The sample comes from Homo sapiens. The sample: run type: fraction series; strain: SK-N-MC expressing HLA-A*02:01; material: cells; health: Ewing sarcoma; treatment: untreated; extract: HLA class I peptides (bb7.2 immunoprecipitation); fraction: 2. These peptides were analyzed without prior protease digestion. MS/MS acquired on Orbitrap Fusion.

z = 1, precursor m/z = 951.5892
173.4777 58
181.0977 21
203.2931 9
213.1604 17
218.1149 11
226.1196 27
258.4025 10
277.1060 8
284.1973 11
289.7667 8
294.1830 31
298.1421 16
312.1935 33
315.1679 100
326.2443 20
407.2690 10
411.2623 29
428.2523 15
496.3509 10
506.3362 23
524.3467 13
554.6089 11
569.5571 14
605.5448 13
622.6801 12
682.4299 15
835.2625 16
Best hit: VILPTIPQA
Estimated probability: 0.99
PTMs: none; Calculated mass: 950.5801 Da; Mass error: +1.9 ppm; Explained intensity: 49%; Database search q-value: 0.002; From protein: Disks large homolog 1 (DLG1, Q12959); Protein's organism: Homo sapiens; Observed mass: 950.582 Da
Fragment annotation: 213.1604: b2, 218.1149: y2, 294.1830: int. LPT-H2O, 312.1935: int. LPT, 315.1679: y3, 326.2443: b3, 428.2523: y4, 496.3509: a5, 506.3362: b5-H2O, 524.3467: b5